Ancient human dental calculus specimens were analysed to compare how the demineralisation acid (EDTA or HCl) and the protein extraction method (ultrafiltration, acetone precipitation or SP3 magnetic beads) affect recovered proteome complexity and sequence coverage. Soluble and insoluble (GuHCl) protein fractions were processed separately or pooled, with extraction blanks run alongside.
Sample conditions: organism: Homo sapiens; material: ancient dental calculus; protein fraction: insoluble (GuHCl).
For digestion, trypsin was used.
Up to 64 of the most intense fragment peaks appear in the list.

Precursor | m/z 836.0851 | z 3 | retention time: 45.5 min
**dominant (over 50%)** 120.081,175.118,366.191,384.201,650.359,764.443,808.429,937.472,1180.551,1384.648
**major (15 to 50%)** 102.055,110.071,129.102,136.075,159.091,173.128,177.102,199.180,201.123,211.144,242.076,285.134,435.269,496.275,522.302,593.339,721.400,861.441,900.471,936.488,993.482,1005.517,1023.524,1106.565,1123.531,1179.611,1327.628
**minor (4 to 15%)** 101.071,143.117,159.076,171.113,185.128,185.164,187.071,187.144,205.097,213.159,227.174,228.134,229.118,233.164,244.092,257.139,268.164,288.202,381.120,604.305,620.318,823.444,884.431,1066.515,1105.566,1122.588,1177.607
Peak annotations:
175.118,y_1 +R
288.202,y_2 +L
435.269,y_3 +F
522.302,y_4 +S
593.339,y_5 +A
650.359,y_6 +G
721.400,y_7 +A
808.429,y_8 +S
937.472,y_9 +E
1066.515,y_10 +E
1123.531,y_11 +G
1180.551,y_12 +G
1327.628,y_13 +F
1384.648,y_14 +G
285.134,b_2 +HF
384.201,b_3 +V
764.443,b_7
936.488,b_9 +DG
1023.524,b_10 +S
1122.588,b_11 +V
1179.611,b_12 +G
366.191,b_3-H2O
1005.517,b_10-H2O
257.139,a_2
143.117,internal GL-CO
159.076,internal SA
171.113,internal GL
177.102,internal GF-CO
187.071,internal GE
199.180,internal LI-CO
201.123,internal ID-CO
205.097,internal GF
227.174,internal LI
229.118,internal ID
244.092,internal GGE
268.164,internal PGL
496.275,internal PGLID
102.055,E immonium
110.071,H immonium
120.081,F immonium
Candidate sequences:
1. HFVPGLIDGSVGFGGEESAGASFLR [near certain]
PTMs: none; Formula: C113H168N30O35; Cleavages seen: 19 of 24; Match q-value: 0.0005; Observed mass: 2505.233 Da; Order taken from the database: H1-F2, P4-I7, D8-G9